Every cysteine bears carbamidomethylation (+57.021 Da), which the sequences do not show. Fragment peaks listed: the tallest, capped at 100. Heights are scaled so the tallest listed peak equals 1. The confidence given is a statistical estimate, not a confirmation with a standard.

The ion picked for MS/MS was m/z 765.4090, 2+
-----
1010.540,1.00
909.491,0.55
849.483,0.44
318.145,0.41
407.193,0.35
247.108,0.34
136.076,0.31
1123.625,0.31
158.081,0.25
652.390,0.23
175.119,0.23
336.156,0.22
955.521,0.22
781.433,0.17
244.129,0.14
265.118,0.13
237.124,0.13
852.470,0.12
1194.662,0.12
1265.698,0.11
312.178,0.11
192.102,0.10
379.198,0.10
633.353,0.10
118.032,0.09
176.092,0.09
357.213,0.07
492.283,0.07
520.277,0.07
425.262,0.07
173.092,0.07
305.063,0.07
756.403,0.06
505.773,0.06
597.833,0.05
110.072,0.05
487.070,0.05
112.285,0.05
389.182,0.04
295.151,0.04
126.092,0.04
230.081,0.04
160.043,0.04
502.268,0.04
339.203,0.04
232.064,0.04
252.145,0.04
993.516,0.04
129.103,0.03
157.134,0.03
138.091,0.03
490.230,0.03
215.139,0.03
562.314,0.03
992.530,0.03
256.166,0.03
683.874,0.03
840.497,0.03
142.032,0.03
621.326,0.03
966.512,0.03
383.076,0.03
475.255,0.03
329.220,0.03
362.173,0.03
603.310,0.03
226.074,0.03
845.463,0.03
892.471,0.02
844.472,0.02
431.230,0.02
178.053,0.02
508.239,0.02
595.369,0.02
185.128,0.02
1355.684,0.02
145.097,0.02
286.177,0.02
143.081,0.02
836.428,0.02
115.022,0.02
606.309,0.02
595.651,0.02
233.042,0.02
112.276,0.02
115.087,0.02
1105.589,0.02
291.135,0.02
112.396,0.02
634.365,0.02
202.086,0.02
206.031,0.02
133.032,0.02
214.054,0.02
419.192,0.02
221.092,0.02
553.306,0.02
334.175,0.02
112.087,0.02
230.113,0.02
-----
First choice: YTAAITGAEGK(ac)IHR
Conf.: 90%
PTMs: acetylation on K11
Mass error: +2.4 ppm
Matched intensity: 73%
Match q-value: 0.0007
Assignments:
175.119: y1
312.178: y2
425.262: y3
595.369: y4
652.390: y5
781.433: y6
852.470: y7
909.491: y8
1010.540: y9
505.773: y9^2
1123.625: y10
562.314: y10^2
1194.662: y11
597.833: y11^2
1265.698: y12
633.353: y12^2
683.874: y13^2
265.118: b2
336.156: b3
407.193: b4
520.277: b5
621.326: b6
295.151: y2-17
892.471: y8-17
992.530: y9-18
993.516: y9-17
553.306: y10-18^2
247.108: b2-18
318.145: b3-18
389.182: b4-18
502.268: b5-18
603.310: b6-18
237.124: a2
379.198: a4
492.283: a5
756.403: precursor-18^2
115.087: AA-28 internal
143.081: AA internal
145.097: TA-28 internal
157.134: AI-28 internal
173.092: TA internal
185.128: AI internal
215.139: IT internal
230.113: TGA internal
244.129: TAA internal
256.166: AAI internal
286.177: AIT internal
357.213: TAAI internal
110.072: imm. H
112.087: imm. R-17
126.092: imm. K(ac)-17
136.076: imm. Y

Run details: Sample details: method: data-dependent acquisition. Digestion of the proteins employed trypsin. Method used for fragmentation: HCD.